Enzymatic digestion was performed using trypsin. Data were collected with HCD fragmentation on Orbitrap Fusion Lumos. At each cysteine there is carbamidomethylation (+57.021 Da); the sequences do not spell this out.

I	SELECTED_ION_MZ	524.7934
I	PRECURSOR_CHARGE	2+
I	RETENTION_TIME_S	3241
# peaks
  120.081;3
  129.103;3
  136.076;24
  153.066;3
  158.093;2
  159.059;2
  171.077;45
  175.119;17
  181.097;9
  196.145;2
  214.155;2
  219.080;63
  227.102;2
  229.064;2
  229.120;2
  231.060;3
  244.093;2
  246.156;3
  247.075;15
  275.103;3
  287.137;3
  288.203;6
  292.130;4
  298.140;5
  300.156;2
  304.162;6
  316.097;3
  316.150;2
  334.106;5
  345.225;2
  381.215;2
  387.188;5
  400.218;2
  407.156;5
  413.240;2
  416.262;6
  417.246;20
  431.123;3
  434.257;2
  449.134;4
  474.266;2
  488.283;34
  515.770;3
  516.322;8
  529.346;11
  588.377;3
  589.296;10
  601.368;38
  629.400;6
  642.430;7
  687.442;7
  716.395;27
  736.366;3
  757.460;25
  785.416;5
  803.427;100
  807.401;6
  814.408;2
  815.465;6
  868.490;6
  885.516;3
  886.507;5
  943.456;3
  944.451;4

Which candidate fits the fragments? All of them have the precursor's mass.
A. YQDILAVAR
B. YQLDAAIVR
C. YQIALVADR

A; YQDILAVAR.

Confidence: confident, 99%
Fragment matches: y1 (175.119), y2 (246.156), y3 (345.225), y4 (416.262), y5 (529.346), y6 (642.430), y7 (757.460), y8 (885.516), b2 (292.130), b3 (407.156), b7 (803.427), y1-NH3 (158.093), y8-NH3 (868.490), y8-H2O++ (434.257), b2-NH3 (275.103), b7-H2O (785.416), int(DILA) (413.240), imm(Y) (136.076)
Looks chimeric with: DMSDLAIER [z=2] - b2 (247.075), y2 (304.162), b3 (334.106), y3 (417.246), b4 (449.134), y4 (488.283), y5 (601.368), y6 (716.395)